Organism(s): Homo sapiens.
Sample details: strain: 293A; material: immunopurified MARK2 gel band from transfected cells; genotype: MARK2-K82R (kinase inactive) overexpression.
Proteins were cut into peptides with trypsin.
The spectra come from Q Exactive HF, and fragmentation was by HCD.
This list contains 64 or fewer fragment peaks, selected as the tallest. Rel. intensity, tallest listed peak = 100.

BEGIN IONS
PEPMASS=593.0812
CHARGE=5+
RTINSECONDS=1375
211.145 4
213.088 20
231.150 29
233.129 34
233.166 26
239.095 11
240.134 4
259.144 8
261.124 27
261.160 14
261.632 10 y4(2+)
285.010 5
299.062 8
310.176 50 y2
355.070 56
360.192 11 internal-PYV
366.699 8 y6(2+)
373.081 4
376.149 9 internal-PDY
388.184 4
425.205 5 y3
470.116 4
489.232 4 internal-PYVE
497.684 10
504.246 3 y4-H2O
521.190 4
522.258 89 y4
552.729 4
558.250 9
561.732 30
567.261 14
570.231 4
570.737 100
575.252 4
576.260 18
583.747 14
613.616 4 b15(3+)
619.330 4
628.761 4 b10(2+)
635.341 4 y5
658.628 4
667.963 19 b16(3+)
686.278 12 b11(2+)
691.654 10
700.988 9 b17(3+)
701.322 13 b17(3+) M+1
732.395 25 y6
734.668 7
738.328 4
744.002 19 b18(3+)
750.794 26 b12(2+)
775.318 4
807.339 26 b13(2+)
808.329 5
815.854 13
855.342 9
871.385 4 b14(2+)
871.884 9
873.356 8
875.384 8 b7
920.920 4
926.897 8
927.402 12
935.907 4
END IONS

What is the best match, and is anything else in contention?
DRWM[+15.9949]NVGHEDDELKPYVEPLPDYK (prob. 98%)